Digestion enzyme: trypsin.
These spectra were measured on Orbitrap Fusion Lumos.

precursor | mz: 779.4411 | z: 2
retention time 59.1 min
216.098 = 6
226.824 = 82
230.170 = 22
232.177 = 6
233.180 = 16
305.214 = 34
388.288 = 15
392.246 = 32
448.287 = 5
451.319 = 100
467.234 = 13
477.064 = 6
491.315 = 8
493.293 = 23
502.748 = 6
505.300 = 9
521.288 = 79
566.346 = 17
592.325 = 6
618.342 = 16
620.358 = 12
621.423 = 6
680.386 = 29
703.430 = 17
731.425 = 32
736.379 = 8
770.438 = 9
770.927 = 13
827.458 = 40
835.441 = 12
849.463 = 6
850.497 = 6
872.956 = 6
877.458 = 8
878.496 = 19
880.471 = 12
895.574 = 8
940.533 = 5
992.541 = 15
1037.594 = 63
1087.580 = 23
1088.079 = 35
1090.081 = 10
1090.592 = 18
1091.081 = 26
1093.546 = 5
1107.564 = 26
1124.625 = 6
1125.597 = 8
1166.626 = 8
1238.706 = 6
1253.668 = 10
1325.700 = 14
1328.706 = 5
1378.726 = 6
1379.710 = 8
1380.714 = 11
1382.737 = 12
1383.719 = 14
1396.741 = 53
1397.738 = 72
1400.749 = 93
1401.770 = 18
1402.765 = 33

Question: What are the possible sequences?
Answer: [+304.2071]-SQ[+0.9840]PIFNDK[+304.2071]
Confidence in the match: 0.99

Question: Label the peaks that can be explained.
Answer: 451.319 y(1); 521.288 b(2); 1037.594 y(6); 827.458 y(4); 305.214 tag ion; 731.425 b(4); 392.246 b(1); 680.386 y(3); 1107.564 b(7); 493.293 a(2); 878.496 b(5); 566.346 y(2); 703.430 a(4); 618.342 b(3); 992.541 b(6); 770.927 parent-NH3 2+; 770.438 parent-H2O 2+; 1166.626 y(7); 850.497 a(5); 940.533 y(5)

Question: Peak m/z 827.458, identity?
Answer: What appears at m/z 827.458 is y(4), namely the last 4 residues (FNDK), charge 1+.

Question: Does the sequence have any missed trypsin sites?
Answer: None present.

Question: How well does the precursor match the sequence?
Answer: The computed m/z is 779.4421; the error is therefore -1.2 ppm.

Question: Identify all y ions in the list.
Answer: y1, y2, y3, y4, y5, y6 and y7.